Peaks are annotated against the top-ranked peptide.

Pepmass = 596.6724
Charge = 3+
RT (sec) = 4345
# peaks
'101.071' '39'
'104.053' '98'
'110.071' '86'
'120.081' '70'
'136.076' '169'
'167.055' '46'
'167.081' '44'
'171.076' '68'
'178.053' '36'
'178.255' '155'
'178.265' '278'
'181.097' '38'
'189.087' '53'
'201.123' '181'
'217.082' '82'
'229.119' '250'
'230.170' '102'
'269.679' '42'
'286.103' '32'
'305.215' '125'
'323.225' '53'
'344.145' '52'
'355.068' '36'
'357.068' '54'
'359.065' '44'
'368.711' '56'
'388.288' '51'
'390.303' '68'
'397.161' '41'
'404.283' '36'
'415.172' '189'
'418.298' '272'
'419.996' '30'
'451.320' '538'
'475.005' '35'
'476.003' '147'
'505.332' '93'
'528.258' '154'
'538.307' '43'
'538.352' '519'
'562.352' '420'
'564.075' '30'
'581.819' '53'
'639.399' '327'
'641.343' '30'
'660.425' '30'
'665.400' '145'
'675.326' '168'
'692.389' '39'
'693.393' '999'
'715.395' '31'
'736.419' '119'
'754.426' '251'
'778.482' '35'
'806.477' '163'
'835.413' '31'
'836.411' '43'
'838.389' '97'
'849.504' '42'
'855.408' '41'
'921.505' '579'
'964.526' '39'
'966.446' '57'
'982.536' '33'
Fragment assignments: y1 (451.320); y2 (538.352); y2(2+) (269.679); y3 (639.399); y4 (754.426); y6 (982.536); b1 (418.298); b2 (505.332); b3 (562.352); b4 (693.393); b5 (806.477); b6 (921.505); y4-H2O (736.419); y4-H2O(2+) (368.711); y5-H2O (849.504); y6-H2O (964.526); a1 (390.303); a4 (665.400); a5 (778.482); internal TS-H2O (171.076); internal TS (189.087); internal ID-CO (201.123); internal DT (217.082); internal ID (229.119); internal DLD (344.145); M immonium (104.053); whole tag (305.215)
Best match: [TMTpro]-ISGMIDLDTSK[TMTpro] (99%)
PTMs: a TMTpro tag on the N-terminus and a TMTpro tag on K11
Chemical formula: C65[13C]14H136N14[15N]4O25S
Precursor mass error: -2.4 ppm
Matched intensity: 68%
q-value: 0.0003
Neutral mass: 1786.995 Da
Order not shown by the fragments: none

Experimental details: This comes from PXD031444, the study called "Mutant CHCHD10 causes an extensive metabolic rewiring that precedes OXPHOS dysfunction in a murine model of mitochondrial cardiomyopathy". Organism(s): Mus musculus. The sample: material: heart. Cleavage enzyme: trypsin. Mass spectrometer: Orbitrap Fusion Lumos. Fragmentation method: HCD.